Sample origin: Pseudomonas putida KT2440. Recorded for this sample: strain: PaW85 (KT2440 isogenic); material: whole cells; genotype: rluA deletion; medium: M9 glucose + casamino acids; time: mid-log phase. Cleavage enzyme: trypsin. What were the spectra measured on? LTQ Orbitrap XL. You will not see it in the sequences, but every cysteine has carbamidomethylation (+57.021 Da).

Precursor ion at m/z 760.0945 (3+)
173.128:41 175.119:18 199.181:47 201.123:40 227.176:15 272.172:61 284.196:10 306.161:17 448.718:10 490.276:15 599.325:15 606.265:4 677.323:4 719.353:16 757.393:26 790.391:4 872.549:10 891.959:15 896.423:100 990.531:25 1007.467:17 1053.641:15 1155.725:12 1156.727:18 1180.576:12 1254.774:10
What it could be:
- ILGLVPHAAILGVQPVDDWHK (high)
Theoretical neutral mass: 2277.2634 Da
Mass error: -0.7 ppm
Intensity explained: 47%
Bond coverage: 8 of 20
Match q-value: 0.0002
Protein's organism: Pseudomonas putida
Measured neutral mass: 2277.262 Da
Order taken from the database: L4-V5, P6-A9, P15-K21
Peak assignments: a2 = 199.181; b2 = 227.176; b3 = 284.196; y7^2 = 448.718; int. PHAAI = 490.276; b9 = 872.549; y16^2 = 891.959; y7 = 896.423; y8-17 = 1007.467; b12 = 1155.725; y10 = 1180.576; b13 = 1254.774